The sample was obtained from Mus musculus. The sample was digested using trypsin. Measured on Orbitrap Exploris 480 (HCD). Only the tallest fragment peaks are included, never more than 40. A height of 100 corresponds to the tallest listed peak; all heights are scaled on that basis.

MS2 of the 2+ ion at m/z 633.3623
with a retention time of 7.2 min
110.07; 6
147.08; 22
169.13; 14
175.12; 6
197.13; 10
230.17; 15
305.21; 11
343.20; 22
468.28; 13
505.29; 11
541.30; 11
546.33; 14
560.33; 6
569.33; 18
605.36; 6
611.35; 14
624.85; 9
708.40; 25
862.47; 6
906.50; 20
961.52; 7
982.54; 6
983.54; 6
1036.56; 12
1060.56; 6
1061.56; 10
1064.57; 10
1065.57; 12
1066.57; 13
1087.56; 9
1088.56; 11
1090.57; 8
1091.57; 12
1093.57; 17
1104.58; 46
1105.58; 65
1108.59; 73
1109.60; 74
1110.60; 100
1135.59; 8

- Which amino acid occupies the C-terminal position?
  Residue: glutamine (Q).

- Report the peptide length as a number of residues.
  The peptide has 8 residues.

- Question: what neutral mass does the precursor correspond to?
  Result 1264.710 Da; calc: (m/z − 1.00728) × 2.

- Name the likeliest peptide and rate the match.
  1. (tmtpro)-YTRPTPVQ 0.98

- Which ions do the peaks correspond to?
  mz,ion
708.40,b3-NH3
147.08,y1
343.20,y3
906.50,b5-NH3
468.28,b1
305.21,cleaved tag
541.30,y5
624.85,precursor-NH3²⁺
560.33,b7²⁺

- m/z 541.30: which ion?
  Ion: y5. m/z: 541.30. Corresponds to the last 5 residues (PTPVQ), charge 1+.

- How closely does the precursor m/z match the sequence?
  Error in ppm: 0.0 (calculated m/z 633.3623).

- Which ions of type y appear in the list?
  y1, y3 and y5.

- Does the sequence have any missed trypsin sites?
  Count: 0.